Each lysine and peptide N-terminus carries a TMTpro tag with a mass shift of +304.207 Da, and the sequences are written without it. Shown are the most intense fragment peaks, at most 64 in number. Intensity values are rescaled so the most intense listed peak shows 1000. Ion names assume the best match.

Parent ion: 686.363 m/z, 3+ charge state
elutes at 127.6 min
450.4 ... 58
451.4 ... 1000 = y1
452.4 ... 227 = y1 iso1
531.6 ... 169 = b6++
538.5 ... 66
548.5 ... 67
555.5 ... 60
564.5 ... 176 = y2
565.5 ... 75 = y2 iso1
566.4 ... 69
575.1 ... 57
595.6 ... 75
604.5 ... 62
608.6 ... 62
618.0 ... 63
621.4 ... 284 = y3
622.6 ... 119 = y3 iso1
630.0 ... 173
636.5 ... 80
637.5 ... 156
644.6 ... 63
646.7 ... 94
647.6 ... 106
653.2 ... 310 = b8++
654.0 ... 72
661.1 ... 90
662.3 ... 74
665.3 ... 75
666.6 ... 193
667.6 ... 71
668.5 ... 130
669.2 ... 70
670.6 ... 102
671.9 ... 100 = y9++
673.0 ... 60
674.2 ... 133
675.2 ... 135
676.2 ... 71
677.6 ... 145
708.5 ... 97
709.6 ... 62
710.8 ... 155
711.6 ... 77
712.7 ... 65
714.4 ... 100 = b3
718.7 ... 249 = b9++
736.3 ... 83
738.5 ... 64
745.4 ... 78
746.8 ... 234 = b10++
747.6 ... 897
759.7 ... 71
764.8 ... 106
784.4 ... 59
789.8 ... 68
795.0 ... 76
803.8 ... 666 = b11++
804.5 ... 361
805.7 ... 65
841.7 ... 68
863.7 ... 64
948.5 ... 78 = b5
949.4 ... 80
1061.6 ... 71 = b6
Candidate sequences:
- DMYSFLQDMGLK picked at isotope +1 [50%]
- DMYSFLEDMGLK [35%]

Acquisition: The sample material stems from Homo sapiens. The proteins had been digested by trypsin. How were the spectra acquired? On Orbitrap Fusion Lumos, using CID. Fragment masses are of low resolution, good to about 0.5 m/z.